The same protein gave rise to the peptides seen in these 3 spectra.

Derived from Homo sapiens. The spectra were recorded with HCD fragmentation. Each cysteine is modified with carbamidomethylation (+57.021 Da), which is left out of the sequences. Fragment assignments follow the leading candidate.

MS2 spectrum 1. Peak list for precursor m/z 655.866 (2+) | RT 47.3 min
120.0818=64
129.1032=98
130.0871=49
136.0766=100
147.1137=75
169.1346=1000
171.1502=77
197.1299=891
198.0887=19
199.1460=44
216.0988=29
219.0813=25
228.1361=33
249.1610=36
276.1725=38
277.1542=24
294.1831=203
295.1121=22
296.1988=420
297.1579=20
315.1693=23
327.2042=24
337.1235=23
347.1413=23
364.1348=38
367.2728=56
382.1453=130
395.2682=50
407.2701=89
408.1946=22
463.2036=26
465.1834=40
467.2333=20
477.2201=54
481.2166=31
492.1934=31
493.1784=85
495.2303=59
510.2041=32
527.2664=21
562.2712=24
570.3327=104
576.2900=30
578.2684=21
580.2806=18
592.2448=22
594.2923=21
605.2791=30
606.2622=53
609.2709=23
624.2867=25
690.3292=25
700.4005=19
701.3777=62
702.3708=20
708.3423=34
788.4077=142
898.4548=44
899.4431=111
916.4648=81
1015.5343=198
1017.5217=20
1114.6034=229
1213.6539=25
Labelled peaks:
a2 169.1346
b2 197.1299
b3 296.1988
y9 1114.6034
y2 294.1831
y8 1015.5343
y6 788.4077
SMY internal 382.1453
y7-NH3 899.4431
y4 570.3327
immonium Y 136.0766
y1-H2O 129.1032
y3 407.2701
y7 916.4648
VV-CO internal 171.1502
y1 147.1137
immonium F 120.0818
y5 701.3777
SMYI internal 495.2303
a4 367.2728
b4 395.2682
y1-NH3 130.0871
VV internal 199.1460
y7-H2O 898.4548
SMY-H2O internal 364.1348
y2-H2O 276.1725
VQ internal 228.1361
QSMY internal 510.2041
QS internal 216.0988
SM internal 219.0813
VVQ internal 327.2042
y2-NH3 277.1542
QSM internal 347.1413
VQS internal 315.1693
MY internal 295.1121
MYI internal 408.1946
VQS-H2O internal 297.1579
QS-H2O internal 198.0887
First choice: PVVVQSMYIFK - 99%

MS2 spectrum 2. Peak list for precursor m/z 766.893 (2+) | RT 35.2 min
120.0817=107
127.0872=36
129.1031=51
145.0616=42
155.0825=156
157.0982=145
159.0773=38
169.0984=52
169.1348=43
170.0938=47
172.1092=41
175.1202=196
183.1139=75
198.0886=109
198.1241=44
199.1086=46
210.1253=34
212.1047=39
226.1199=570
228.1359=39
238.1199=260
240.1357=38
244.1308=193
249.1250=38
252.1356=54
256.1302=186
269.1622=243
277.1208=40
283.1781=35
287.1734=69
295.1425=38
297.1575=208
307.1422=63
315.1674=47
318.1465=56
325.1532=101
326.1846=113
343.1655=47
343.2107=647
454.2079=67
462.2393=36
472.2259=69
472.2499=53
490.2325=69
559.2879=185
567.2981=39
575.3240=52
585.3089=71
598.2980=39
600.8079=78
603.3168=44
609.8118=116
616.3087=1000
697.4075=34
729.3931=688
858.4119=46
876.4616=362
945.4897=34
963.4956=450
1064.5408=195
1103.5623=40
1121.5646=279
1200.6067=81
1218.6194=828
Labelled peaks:
y6 616.3087
y12 1218.6194
y7 729.3931
y3 343.2107
b3-H2O 226.1199
y9 963.4956
y8 876.4616
y11 1121.5646
SAP-H2O internal 238.1199
b4-H2O 297.1575
y1 175.1202
y10 1064.5408
b3 244.1308
SAP internal 256.1302
y5 559.2879
PG internal 155.0825
b2 157.0982
y12 2+ 609.8118
y3-NH3 326.1846
immonium F 120.0817
y12-H2O 1200.6067
y12-H2O 2+ 600.8079
a4 287.1734
PGTSF internal 490.2325
y4 472.2499
AP internal 169.0984
a2 129.1031
b4 315.1674
PGTS internal 343.1655
PGTSFL internal 603.3168
GS internal 145.0616
y11-H2O 1103.5623
y6-H2O 598.2980
SA internal 159.0773
PG-CO internal 127.0872
y9-H2O 945.4897
First choice: VGSAPGTSFLGSEPAR - 99%

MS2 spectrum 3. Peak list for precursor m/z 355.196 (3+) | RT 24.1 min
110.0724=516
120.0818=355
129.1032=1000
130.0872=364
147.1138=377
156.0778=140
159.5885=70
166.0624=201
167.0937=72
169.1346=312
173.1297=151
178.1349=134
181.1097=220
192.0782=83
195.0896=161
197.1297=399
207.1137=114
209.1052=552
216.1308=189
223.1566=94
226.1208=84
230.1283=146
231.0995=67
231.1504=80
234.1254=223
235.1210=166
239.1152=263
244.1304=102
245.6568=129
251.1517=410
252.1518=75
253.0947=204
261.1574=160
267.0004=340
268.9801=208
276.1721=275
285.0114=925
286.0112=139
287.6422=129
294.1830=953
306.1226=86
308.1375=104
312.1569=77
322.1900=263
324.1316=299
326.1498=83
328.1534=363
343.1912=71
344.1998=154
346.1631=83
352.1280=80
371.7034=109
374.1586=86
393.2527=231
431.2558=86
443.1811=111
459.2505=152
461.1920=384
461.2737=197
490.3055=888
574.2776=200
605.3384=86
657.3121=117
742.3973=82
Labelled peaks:
y1-H2O 129.1032
y2 294.1830
y4 490.3055
immonium H 110.0724
b2 251.1517
y3 2+ 197.1297
HAHD internal 461.1920
y1 147.1138
y1-NH3 130.0872
immonium F 120.0818
AHD internal 324.1316
y2-H2O 276.1721
b3 322.1900
y3 393.2527
b5 574.2776
PVF internal 344.1998
b4 459.2505
b4 2+ 230.1283
b5 2+ 287.6422
y4 2+ 245.6568
y6 2+ 371.7034
a2 223.1566
a4 431.2558
y5 605.3384
HAH internal 346.1631
y6 742.3973
DPV internal 312.1569
First choice: LHAHDPVFK - 99%

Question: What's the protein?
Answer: Phytanoyl-CoA dioxygenase domain-containing protein 1 (PHYHD1, Q5SRE7).

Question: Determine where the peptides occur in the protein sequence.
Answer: LHAHDPVFK (107-115), PVVVQSMYIFK (135-145), VGSAPGTSFLGSEPAR (207-222).

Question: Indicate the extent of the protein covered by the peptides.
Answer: Coverage 12% (36/291 residues).